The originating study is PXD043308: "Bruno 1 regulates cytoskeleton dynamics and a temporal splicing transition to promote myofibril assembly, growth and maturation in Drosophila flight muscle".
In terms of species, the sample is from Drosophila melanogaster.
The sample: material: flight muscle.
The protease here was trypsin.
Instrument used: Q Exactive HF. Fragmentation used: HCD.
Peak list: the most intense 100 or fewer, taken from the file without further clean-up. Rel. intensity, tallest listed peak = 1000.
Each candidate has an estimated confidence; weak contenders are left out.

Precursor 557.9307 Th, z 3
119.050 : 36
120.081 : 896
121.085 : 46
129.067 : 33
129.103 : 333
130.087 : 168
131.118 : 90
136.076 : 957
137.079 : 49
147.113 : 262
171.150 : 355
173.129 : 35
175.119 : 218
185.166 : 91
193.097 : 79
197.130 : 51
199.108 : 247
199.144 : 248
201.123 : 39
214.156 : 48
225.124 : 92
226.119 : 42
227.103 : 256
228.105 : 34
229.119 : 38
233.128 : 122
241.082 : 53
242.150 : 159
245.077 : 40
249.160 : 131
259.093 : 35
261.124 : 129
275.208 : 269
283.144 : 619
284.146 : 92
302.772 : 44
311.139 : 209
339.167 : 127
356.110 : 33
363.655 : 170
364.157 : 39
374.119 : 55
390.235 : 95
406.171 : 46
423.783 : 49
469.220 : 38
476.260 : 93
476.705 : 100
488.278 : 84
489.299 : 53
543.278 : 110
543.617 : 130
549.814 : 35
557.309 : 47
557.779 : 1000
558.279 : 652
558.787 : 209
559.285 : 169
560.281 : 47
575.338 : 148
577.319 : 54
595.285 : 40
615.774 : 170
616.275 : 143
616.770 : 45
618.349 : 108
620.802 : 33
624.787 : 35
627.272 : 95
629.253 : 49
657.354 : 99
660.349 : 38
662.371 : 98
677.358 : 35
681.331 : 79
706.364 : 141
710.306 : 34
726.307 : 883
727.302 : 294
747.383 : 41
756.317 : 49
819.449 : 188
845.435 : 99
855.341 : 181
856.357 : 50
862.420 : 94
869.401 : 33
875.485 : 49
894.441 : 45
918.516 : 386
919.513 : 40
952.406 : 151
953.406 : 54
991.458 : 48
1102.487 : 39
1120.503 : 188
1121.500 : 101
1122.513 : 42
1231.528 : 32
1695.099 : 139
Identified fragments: 147.113 (y1 +K), 275.208 (y2 +K), 390.235 (y3 +D), 489.299 (y4 +V), 618.349 (y5 +E), 747.383 (y6 +E), 862.420 (y7 +D), 991.458 (y8 +E), 1120.503 (y9 +E), 624.787 (y10++ +Q), 311.139 (b2 +FY), 681.331 (b5 +IQE), 129.103 (y1-H2O), 130.087 (y1-NH3), 1102.487 (y9-H2O), 1231.528 (y10-NH3), 615.774 (y10-H2O++), 283.144 (a2), 356.110 (EED-H2O internal), 374.119 (EED internal), 120.081 (F immonium), 136.076 (Y immonium), 121.085 (F immonium iso1), 137.079 (Y immonium iso1), 284.146 (a2 iso1), 616.275 (y10-H2O++ iso1), 1121.500 (y9 iso1), 1122.513 (y9 iso2)
Peptide candidates:
  FYIQEEDEEVDKK (99%)
Elemental formula: C74H110N16O28
Theoretical neutral mass: 1670.7675 Da
Cleavages seen: 11 of 12
Measured neutral mass: 1670.770 Da
Order not fixed by the main ion series: F1-Y2